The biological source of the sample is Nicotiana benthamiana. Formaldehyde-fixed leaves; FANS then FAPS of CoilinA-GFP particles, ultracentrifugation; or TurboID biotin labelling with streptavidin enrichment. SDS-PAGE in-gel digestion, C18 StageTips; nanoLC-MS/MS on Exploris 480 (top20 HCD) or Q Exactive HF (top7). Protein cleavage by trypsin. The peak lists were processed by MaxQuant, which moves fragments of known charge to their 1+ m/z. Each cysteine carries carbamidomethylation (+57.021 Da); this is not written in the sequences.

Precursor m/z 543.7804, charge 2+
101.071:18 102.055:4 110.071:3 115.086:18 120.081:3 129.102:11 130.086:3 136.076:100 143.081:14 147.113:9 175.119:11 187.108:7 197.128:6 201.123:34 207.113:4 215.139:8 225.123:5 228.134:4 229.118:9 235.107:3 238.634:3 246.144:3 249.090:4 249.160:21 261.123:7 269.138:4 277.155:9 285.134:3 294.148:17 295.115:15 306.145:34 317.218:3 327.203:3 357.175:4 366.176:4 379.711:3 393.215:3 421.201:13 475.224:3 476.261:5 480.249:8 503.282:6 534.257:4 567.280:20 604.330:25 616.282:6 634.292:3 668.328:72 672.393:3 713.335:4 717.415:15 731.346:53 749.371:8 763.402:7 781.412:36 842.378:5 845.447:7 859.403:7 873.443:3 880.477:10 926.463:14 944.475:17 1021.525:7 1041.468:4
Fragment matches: 147.113: y1 +K | 294.148: y2 +M[Oxidation] | 393.215: y3 +V | 480.249: y4 +S | 567.280: y5 +S | 668.328: y6 +T | 781.412: y7 +L | 944.475: y8 +Y | 143.081: b2 +AA | 306.145: b3 +Y | 129.102: y1-H2O | 130.086: y1-NH3 | 503.282: y5-CH4SO | 604.330: y6-CH4SO | 717.415: y7-CH4SO | 763.402: y7-H2O | 880.477: y8-CH4SO | 926.463: y8-H2O | 115.086: a2 | 187.108: int(SV) | 197.128: int(LT-H2O) | 207.113: int(AY-CO) | 215.139: int(LT) | 235.107: int(AY) | 249.160: int(YL-CO) | 277.155: int(YL) | 136.076: imm(Y)
Call: AAYLTSSVM[Oxidation]K
Assignment confidence: confident
Modifications: oxidation on M9; Chemical formula: C47H79N11O16S; Explained intensity: 64%; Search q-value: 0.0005; Order not fixed by the main ion series: none